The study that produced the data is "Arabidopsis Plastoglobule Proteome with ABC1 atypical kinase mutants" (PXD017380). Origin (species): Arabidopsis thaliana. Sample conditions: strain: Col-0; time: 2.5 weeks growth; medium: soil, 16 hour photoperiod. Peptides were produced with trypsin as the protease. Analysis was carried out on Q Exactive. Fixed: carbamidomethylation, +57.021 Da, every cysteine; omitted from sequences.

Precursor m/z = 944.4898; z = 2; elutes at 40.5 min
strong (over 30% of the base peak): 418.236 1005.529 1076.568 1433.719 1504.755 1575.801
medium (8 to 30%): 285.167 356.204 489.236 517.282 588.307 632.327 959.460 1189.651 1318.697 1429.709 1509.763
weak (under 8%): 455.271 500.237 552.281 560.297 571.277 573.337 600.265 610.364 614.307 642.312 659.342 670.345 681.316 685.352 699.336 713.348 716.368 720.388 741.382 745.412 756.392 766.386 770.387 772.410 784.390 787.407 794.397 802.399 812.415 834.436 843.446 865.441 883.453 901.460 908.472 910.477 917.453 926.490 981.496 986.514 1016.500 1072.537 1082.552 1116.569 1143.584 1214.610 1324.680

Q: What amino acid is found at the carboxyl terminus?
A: That is lysine (K).

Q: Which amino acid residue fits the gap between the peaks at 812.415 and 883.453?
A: For a gap of 71.038, the match is alanine (A), with residue mass 71.037.

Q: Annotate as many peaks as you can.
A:
ion	m/z
y4	418.236
y6 +DV	632.327
y7 +L	745.412
y8 +Y	908.472
y9 +P	1005.529
y10 +A	1076.568
y11 +L	1189.651
y12 +E	1318.697
y13 +D	1433.719
y14 +A	1504.755
y15 +A	1575.801
b8	699.336
b9 +L	812.415
b10 +A	883.453
b12 +PY	1143.584
y6-H2O	614.307
b7-H2O	552.281
b8-H2O	681.316
b9-H2O	794.397
b10-H2O	865.441
internal-PYLD	489.236
internal-PYLDV	588.307

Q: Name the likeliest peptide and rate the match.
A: GGVVAADELAPYLDVPSSK (99%)

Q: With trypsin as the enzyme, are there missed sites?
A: No missed cleavages.

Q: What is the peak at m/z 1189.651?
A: At m/z 1189.651: y11, corresponding to the last 11 residues (LAPYLDVPSSK), charge 1+.

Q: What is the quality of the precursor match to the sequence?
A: A theoretical m/z of 944.4886 puts the error at +1.3 ppm.

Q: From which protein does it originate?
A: Uncharacterized protein At5g03900, chloroplastic (At5g03900, Q8GW20), residues 289 to 307; it is shared, with other genes numbering 3.